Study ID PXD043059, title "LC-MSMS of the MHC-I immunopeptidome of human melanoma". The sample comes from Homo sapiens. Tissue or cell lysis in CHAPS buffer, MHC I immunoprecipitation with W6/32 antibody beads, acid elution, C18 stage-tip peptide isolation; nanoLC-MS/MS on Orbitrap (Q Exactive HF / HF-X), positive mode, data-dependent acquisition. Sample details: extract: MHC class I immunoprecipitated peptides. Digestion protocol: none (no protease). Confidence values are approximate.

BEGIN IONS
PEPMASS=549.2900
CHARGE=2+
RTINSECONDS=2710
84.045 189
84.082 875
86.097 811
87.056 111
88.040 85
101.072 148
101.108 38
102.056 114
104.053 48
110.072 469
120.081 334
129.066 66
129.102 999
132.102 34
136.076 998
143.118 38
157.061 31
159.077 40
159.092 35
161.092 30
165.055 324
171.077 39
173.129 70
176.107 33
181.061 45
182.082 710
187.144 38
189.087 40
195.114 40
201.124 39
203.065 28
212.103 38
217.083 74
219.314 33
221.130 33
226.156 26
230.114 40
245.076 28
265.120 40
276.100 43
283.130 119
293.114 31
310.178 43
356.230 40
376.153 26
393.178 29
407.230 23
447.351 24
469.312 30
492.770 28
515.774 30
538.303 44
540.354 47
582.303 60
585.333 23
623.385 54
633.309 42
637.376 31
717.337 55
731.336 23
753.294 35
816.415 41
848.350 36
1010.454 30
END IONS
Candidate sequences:
1. KVQLAM(ox)QTY (99%)
PTMs: oxidation on M6
Formula: C48H80N12O15S
Monoisotopic mass: 1096.5587 Da
Precursor mass error: +6.2 ppm
Observed mass: 1096.565 Da
Ion assignments: immonium Q-NH3 at 84.045, immonium K-NH3 at 84.082, immonium L/I at 86.097, immonium Q at 101.072, a1 at 101.108, immonium M at 104.053, immonium Y at 136.076, y1 at 182.082, b4-H2O++ at 226.156, y2-H2O at 265.120, y2 at 283.130, b3 at 356.230, y3-H2O at 393.178, b4 at 469.312, b5 at 540.354, b6-CH4SO at 623.385